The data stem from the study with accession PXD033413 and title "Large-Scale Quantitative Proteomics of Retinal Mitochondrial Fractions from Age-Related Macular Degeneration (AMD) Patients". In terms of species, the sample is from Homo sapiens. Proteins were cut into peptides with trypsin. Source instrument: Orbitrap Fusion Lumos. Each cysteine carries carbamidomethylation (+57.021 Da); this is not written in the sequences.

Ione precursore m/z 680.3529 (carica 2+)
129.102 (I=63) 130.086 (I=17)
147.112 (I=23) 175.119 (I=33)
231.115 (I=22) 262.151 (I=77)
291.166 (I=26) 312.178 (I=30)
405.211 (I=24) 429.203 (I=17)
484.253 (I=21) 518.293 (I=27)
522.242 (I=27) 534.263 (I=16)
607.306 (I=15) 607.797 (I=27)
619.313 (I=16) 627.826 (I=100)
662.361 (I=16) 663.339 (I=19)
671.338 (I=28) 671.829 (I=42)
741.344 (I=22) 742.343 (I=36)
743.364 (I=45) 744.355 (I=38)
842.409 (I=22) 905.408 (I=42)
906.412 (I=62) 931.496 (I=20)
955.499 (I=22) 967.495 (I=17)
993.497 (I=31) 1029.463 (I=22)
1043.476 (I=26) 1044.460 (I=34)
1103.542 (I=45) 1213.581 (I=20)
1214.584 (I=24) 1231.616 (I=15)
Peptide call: KQGDHYILNGSK
Confidence in the match: secure
Modifications: none
Molecular formula: C59H94N18O19
Calculated mass: 1358.6943 Da
Error: -2.2 ppm
Explained intensity: 39%
Cleavages seen: 7 of 11
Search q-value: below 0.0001
Species: Homo sapiens
Precursor neutral mass: 1358.691 Da
Order not fixed by the main ion series: G3-D4, H5-I7, G10-S11
Ions assigned:
147.112 y1+ +K
291.166 y3+ +GS
405.211 y4+ +N
518.293 y5+ +L
931.496 y8+ +HYI
1103.542 y10+ +GD
1231.616 y11+ +Q
429.203 b4+
842.409 b7+ +HYI
955.499 b8+ +L
1213.581 b11+ +NGS
607.306 b11++
129.102 y1-H2O+
130.086 y1-NH3+
1214.584 y11-NH3+
607.797 y11-NH3++
671.338 prec-H2O++
671.829 prec-NH3++